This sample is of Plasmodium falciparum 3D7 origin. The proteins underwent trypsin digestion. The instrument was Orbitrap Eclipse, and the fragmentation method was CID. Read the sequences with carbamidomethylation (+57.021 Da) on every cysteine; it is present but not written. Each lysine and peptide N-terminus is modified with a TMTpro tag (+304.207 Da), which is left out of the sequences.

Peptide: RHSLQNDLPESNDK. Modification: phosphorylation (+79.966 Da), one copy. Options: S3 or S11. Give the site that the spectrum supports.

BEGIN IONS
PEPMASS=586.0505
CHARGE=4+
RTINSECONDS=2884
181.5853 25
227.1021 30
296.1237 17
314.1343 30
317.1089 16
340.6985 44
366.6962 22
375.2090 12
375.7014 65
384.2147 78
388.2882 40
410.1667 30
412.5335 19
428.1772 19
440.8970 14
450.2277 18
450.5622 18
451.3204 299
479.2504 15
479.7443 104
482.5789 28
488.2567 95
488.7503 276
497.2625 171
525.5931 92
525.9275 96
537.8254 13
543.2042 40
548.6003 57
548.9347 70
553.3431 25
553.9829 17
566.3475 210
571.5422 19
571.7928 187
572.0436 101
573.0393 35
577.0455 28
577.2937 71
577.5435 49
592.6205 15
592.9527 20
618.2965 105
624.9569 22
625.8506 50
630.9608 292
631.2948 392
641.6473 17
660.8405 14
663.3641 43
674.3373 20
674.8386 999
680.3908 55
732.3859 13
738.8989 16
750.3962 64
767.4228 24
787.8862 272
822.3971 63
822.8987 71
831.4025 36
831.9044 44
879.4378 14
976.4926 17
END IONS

Ion evidence (y6^2+ at 497.2625, b8^2+ at 674.8386 and b10^2+ at 787.8862) fits S3, not S11. Modification site S3, peptide RHS(+79.97)LQNDLPESNDK.

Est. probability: 99%
Peak labels: 227.10 int. PE, 296.12 int. PES-H2O, 314.13 int. PES, 317.11 int. SND, 340.70 y3^2+, 375.21 y4-H2O^2+, 375.70 y4-NH3^2+, 384.21 y4^2+, 412.53 b7^3+, 428.18 int. PESN, 450.23 b8^3+, 450.56 b8^3+ iso1, 451.32 y1, 482.58 b9^3+, 488.26 y6-H2O^2+, 488.75 y6-NH3^2+, 497.26 y6^2+, 525.59 b10^3+, 525.93 b10^3+ iso1, 543.20 int. PESND, 566.35 y2, 592.62 b12^3+, 592.95 b12^3+ iso1, 618.30 b7^2+, 625.85 b8-H3PO4^2+, 630.96 b13^3+, 631.29 b13^3+ iso1, 663.36 y3-NH3, 674.84 b8^2+, 680.39 y3, 738.90 b10-H3PO4^2+, 750.40 y4-NH3, 767.42 y4, 787.89 b10^2+, 822.40 b11-H2O^2+, 822.90 b11-H2O^2+ iso1, 831.40 b11^2+, 831.90 b11^2+ iso1, 879.44 y5-NH3, 976.49 y6-NH3